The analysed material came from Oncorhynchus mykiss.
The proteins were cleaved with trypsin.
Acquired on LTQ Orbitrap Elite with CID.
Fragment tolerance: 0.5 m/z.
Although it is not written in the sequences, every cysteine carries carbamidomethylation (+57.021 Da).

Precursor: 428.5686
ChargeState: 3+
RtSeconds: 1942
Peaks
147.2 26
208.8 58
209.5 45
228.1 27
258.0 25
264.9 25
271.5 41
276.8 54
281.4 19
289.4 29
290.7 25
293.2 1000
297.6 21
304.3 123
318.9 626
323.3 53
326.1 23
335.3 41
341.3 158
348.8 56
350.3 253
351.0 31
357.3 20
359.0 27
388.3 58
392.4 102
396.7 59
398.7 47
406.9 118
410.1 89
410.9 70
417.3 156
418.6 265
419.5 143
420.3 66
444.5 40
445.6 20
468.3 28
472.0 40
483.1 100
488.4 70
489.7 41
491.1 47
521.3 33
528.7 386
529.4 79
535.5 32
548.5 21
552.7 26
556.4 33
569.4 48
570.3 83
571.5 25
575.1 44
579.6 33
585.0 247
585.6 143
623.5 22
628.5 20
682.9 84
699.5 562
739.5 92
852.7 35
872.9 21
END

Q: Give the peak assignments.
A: 304.3 y2, 417.3 y3, 488.4 y4, 585.6 y5, 293.2 y5++, 528.7 y10++, 570.3 b6, 699.5 b7, 350.3 b7++, 392.4 y7-H2O++, 341.3 b7-H2O++, 571.5 b6 isotope

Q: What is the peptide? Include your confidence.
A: VKPSASEPAIER
Est. probability: 99%
Also possible: none

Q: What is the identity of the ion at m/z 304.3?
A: The annotation at m/z 304.3 is y2, which stands for the last 2 residues (ER), charge 1+.

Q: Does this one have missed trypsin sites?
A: Missed cleavages: none.

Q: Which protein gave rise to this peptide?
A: Vitellogenin (vtg1, Q92093), residues 1031 to 1042 (not unique: other genes encoding it, 24).